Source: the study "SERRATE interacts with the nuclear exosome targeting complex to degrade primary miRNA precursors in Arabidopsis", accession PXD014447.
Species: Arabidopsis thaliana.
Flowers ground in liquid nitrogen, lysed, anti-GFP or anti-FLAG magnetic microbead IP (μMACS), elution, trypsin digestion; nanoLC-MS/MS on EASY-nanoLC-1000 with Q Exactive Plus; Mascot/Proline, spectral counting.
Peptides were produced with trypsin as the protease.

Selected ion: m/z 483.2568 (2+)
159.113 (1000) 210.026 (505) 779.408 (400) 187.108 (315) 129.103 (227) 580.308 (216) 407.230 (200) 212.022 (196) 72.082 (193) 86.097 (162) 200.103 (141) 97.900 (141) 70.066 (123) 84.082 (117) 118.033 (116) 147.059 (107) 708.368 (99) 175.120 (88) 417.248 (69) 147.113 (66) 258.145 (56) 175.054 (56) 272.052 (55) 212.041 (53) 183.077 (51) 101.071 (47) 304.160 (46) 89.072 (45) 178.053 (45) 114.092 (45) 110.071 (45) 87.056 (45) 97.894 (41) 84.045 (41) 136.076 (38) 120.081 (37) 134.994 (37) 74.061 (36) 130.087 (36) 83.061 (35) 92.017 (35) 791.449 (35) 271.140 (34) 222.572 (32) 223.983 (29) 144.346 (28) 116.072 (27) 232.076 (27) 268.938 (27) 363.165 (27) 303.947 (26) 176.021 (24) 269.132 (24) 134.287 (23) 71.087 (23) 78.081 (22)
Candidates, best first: {"SVAQYLER": "near certain, 99%"}
Modified residues: none
Formula: C42H68N12O14
Monoisotopic mass: 964.4978 Da
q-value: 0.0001
Peak assignments: 72.082 (imm V) | 84.045 (imm E-H2O) | 86.097 (imm L/I) | 101.071 (imm Q) | 136.076 (imm Y) | 159.113 (a2) | 175.120 (y1) | 187.108 (b2) | 200.103 (internal-AQ) | 258.145 (b3) | 304.160 (y2) | 363.165 (internal-AQY) | 417.248 (y3) | 580.308 (y4) | 708.368 (y5) | 779.408 (y6)